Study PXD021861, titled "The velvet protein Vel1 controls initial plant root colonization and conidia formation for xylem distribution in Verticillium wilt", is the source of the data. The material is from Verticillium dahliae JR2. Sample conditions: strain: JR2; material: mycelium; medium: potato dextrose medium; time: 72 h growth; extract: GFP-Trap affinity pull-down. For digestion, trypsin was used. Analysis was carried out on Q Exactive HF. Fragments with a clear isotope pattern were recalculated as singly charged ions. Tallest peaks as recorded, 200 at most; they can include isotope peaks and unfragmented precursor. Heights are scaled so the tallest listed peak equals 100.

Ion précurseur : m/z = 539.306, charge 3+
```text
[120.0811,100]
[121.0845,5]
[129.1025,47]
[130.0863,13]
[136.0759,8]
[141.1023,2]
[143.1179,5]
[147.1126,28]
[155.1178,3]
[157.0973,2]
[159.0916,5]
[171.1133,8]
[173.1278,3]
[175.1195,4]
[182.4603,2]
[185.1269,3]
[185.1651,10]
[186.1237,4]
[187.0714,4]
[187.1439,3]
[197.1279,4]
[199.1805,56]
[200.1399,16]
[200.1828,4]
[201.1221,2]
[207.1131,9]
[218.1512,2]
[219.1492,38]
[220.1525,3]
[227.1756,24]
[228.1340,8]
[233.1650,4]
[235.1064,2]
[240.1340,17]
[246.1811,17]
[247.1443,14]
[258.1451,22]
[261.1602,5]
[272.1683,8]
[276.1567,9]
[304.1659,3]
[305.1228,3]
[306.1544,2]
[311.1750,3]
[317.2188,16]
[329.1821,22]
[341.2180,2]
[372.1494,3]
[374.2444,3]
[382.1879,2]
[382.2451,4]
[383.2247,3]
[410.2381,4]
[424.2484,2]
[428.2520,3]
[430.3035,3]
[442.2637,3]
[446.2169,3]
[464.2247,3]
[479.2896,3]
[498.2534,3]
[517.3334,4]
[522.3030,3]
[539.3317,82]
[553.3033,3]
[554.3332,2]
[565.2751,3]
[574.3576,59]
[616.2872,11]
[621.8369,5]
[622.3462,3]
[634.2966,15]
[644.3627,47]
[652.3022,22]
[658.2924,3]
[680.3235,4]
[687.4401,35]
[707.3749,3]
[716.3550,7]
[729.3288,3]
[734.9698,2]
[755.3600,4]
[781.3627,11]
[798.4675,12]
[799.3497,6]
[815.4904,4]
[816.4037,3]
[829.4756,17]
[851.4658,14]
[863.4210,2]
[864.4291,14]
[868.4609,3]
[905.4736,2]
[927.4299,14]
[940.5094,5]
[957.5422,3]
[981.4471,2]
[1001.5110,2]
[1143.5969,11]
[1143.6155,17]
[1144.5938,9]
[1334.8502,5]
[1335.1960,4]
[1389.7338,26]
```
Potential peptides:
- LLFVGEQGKPSAIEK	0.99
Formula: C74H122N18O22
Calculated monoisotopic mass: 1614.8981 Da
Explained intensity: 40%
Bond coverage: 8 of 14
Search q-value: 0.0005
Explained peaks: 120.08 imm. F; 199.18 a2; 129.10 y1-H2O; 644.36 y6; 147.11 y1; 1389.73 y13; 227.18 b2; 258.15 y2-H2O; 829.48 y8; 130.09 y1-NH3; 1143.60 y11; 1144.59 y11 isotope; 276.16 y2; 621.84 y12 2+; 121.08 imm. F isotope; 940.51 y9-NH3; 200.18 a2 isotope; 957.54 y9; 442.26 y4-H2O; 304.17 FVG internal; 374.24 b3; 372.15 GEQG internal; 498.25 PSAIE internal